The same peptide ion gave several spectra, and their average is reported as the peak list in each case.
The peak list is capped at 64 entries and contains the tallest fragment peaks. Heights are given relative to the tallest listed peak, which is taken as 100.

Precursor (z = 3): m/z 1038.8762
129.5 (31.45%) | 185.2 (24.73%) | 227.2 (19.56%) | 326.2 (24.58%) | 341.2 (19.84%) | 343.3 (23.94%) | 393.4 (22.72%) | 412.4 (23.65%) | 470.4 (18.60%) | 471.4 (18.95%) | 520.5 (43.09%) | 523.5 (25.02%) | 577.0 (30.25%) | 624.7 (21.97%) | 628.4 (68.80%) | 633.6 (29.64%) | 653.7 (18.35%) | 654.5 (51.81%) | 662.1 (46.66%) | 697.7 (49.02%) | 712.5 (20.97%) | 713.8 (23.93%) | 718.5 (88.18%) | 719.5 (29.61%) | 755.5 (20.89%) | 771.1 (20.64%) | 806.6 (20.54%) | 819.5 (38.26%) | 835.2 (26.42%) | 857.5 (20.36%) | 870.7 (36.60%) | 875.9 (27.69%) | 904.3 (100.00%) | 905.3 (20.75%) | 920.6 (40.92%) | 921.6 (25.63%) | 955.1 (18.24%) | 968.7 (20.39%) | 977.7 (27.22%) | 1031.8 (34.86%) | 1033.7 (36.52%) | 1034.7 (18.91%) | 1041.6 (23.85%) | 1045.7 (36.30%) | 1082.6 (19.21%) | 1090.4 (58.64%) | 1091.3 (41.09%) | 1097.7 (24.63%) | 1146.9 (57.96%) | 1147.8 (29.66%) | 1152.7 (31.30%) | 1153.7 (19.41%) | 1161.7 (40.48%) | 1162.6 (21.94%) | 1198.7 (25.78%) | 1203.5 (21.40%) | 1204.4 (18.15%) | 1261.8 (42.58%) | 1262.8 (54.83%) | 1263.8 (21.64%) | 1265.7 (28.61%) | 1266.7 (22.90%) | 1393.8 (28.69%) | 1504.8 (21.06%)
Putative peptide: RELNDPENALIGAFAGAITGAITTPLDVM[Oxidation]K (confidence 0.99)
Mods: oxidation on M29
Cleavages seen: 17 of 29
Peak identities:
y6: 718.5
b5: 628.4
y12: 1262.8
b13^2+: 697.7
b12^2+: 662.1
b9^2+: 520.5
y8: 920.6
y11: 1161.7
y7: 819.5
b17^2+: 870.7
y9: 1033.7
b10: 1152.7
b10^2+: 577.0
b11^2+: 633.6
y6 M+1: 719.5
b13: 1393.8
b11: 1265.7
b19^2+: 977.7
b16^2+: 835.2
y8 M+1: 921.6
b21^2+: 1041.6
b11 M+1: 1266.7
y3: 393.4
y11 M+1: 1162.6
y12 M+1: 1263.8
b14^2+: 771.1
b15^2+: 806.6
b19-H2O^2+ or b8: 968.7
b10 M+1: 1153.7
y9 M+1: 1034.7

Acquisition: The sample analysed here came from Zea mays. The spectra were recorded with HCD fragmentation. Fragment masses are of low resolution, good to about 0.5 m/z.